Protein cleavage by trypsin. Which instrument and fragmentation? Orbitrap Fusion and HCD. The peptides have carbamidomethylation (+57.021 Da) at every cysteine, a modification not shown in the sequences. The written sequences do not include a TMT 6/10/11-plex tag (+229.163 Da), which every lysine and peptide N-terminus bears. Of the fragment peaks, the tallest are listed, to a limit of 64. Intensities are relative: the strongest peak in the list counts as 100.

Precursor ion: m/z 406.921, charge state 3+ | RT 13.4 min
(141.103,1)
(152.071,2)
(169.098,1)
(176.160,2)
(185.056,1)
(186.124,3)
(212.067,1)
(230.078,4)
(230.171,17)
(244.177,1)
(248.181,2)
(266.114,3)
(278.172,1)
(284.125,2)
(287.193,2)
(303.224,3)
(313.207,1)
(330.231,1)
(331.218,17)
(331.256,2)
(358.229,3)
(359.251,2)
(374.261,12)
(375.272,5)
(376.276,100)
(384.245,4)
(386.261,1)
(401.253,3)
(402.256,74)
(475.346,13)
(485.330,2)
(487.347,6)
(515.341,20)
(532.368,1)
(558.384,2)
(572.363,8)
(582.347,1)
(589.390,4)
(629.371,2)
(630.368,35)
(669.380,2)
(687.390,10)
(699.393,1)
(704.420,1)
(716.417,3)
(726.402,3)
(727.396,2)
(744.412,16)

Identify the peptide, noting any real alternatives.
#1 TAIDNVK: almost certain

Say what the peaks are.
  376.276 y1
  475.346 y2
  589.390 y3
  704.420 y4
  331.218 b1
  402.256 b2
  515.341 b3
  630.368 b4
  744.412 b5
  359.251 y1-NH3
  572.363 y3-NH3
  687.390 y4-NH3
  384.245 b2-H2O
  726.402 b5-H2O
  303.224 a1
  374.261 a2
  487.347 a3
  716.417 a5
  230.078 int DN
  230.171 intact tag

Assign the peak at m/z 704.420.
The peak at m/z 704.420 belongs to y4, i.e. the last 4 residues (DNVK), charge 1+.

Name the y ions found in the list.
y1, y2, y3 and y4.

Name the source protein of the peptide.
FAS1 domain-containing protein (CHLRE_09g394200v5, A0A2K3DDA0), residues 342 to 348.

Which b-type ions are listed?
b1, b2, b3, b4 and b5.